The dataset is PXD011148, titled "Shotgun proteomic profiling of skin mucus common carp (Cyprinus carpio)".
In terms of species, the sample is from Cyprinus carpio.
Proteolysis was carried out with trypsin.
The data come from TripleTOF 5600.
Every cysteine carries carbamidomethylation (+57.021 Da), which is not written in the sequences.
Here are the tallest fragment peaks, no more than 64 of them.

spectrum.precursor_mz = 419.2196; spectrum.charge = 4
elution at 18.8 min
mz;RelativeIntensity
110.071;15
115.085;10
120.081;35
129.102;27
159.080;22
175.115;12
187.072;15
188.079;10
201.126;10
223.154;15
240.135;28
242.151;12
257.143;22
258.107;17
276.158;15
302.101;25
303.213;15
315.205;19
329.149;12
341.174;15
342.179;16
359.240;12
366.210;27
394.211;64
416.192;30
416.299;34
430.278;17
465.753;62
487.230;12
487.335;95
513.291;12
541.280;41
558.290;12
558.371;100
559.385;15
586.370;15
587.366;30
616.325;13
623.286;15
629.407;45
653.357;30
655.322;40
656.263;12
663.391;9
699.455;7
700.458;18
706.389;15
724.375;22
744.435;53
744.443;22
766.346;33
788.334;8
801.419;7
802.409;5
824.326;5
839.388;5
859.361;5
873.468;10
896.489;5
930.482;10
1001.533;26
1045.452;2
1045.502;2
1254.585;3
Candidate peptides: {"EKPGFNAGEDAAALRK": "99%"}
PTMs: none
Precursor error: -2.4 ppm
Share of listed intensity explained: 57%
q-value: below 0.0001
Neutral mass: 1672.849 Da
Ion assignments:
m/z 120.081: Imm-F
m/z 129.102: y1-H2O
m/z 187.072: int(GE)
m/z 240.135: b2-H2O
m/z 258.107: int(AGE)
m/z 303.213: y2
m/z 315.205: y6++
m/z 394.211: b4-H2O
m/z 416.192: int(PGFN)
m/z 416.299: y3
m/z 465.753: y9++
m/z 487.230: int(PGFNA)
m/z 487.335: y4
m/z 541.280: b5-H2O
m/z 558.290: y11++
m/z 558.371: y5
m/z 629.407: y6
m/z 655.322: b6-H2O
m/z 744.435: y7
m/z 873.468: y8
m/z 1001.533: y10
m/z 1045.452: b10